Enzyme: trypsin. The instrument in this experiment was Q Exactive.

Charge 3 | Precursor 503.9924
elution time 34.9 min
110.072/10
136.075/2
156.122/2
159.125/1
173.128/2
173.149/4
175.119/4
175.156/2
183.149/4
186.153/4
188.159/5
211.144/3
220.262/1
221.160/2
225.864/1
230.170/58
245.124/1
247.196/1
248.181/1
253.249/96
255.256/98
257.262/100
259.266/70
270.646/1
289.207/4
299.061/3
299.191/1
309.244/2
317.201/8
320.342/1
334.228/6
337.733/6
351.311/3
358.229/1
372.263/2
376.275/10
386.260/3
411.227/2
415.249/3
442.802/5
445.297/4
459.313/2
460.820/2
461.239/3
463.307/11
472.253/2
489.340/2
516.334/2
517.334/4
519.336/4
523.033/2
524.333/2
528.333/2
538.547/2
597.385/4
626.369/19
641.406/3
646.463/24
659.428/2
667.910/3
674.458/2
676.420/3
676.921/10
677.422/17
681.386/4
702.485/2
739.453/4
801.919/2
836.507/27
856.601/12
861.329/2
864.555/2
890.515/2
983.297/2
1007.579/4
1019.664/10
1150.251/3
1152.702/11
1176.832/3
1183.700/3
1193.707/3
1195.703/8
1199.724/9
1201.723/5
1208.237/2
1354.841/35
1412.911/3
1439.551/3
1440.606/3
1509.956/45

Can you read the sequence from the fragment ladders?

Converting the precursor at m/z 503.9924 (3+) to neutral mass gives 1508.955 Da.

y series from the C-terminal end, starting value H2O + H+ (19.018):
y1 376.275: +357.257 = K(+229.16)
y2 463.307: +87.032 = S
y3 626.369: +163.062 = Y
y4 739.453: +113.084 = L/I
y5 836.507: +97.054 = P
From the last y ion to the intact peptide (MH+): 673.46 = perhaps K(+229.16) + S, after taking off the terminal +229.16 (order unknown)

b series from the N-terminal end, starting value H+ (1.007):
b1 317.201: +316.194 = S with the terminal +229.16
b2 674.458: +357.257 = K(+229.16)

The peptide comes out as (tmt)-SK(tmt)PLYSK(tmt), calculated mass 1508.953 Da. Note that the steps do not separate L from I.

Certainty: very high, 99%
Assignments:
136.08	Imm-Y
230.17	whole tag
289.21	a1
317.20	b1
337.73	b2++
376.28	y1
386.26	b3++
442.80	b4++
445.30	y2-H2O
463.31	y2
524.33	b5++
597.39	y6++
626.37	y3
646.46	a2
674.46	b2
739.45	y4
836.51	y5
1509.96	parent